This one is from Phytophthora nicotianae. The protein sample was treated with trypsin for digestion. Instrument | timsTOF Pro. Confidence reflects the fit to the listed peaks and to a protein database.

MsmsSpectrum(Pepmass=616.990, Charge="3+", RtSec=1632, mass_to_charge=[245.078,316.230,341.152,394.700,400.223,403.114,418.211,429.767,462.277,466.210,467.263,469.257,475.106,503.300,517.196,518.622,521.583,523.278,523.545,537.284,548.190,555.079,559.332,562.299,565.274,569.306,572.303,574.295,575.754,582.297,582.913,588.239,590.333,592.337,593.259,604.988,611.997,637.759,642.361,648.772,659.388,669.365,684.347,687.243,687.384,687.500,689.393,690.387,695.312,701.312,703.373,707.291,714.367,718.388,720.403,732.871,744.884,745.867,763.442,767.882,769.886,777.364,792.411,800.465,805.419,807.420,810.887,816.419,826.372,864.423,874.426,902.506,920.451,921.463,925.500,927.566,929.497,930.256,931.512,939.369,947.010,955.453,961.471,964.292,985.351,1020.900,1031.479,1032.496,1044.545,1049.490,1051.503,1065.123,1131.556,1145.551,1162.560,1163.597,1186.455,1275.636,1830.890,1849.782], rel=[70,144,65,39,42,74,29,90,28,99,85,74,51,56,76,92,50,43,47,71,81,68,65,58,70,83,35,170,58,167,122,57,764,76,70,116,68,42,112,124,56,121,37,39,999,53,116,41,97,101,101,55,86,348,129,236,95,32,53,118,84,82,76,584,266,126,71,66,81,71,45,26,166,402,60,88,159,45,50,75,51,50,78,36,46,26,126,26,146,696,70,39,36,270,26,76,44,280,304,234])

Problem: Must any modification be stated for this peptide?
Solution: Nope.

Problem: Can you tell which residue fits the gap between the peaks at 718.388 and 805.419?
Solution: Peak-to-peak difference 87.031; matches serine (S), residue mass 87.032.

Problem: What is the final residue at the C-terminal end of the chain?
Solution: Lysine (K)

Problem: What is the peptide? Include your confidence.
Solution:
* KTTGWILEDSQQFPAK | 99%

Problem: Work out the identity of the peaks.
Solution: 462.277 y4, 590.333 y5, 718.388 y6, 805.419 y7, 920.451 y8, 1049.490 y9, 1162.560 y10, 1275.636 y11, 574.295 b5, 687.384 b6, 800.465 b7, 929.497 b8, 1044.545 b9, 1131.556 b10, 767.882 b13^2, 816.419 b14^2, 394.700 y7-NH3^2, 1031.479 y9-H2O, 1145.551 y10-NH3, 669.365 b6-H2O, 659.388 a6, 245.078 int. ED

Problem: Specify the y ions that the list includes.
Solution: y4, y5, y6, y7, y8, y9, y10 and y11.